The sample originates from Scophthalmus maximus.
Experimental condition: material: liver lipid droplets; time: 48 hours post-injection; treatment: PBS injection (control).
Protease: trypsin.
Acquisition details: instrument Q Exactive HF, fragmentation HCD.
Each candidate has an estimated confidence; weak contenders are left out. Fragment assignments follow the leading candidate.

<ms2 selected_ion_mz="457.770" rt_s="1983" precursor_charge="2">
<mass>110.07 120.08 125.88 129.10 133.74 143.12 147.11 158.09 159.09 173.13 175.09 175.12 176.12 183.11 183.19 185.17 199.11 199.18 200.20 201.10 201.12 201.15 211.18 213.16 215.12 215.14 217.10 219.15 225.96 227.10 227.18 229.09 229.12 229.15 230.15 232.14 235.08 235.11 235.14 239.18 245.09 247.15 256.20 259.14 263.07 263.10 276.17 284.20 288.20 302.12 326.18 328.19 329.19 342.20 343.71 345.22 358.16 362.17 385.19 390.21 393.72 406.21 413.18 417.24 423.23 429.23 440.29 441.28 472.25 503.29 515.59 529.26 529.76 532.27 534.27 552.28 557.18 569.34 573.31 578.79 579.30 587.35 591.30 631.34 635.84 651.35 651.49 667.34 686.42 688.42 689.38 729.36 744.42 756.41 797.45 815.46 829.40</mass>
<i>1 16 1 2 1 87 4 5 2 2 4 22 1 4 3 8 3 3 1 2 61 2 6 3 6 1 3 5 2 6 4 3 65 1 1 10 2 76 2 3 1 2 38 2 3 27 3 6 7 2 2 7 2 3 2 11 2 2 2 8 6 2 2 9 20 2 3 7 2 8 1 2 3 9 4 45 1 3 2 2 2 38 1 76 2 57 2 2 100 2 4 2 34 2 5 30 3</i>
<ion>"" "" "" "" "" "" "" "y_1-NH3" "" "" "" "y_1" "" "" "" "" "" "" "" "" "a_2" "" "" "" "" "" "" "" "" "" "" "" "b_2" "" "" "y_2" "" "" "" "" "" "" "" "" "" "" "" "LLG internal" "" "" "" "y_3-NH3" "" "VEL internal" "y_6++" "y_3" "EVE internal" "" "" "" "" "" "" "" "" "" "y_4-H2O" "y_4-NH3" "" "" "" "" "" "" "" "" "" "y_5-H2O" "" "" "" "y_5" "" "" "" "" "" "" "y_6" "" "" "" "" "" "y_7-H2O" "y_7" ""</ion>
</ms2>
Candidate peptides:
- VEVELLGR: high
Elemental formula: C40H71N11O13; Intensity explained: 36%; Cleavages seen: 6 of 7; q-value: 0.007; From protein: Dimethylglycine dehydrogenase, mitochondrial (DMGDH, A0A2U9B9R3); Residues: 834-841; Organism: Scophthalmus maximus; Residues the ladder does not order: E4-L5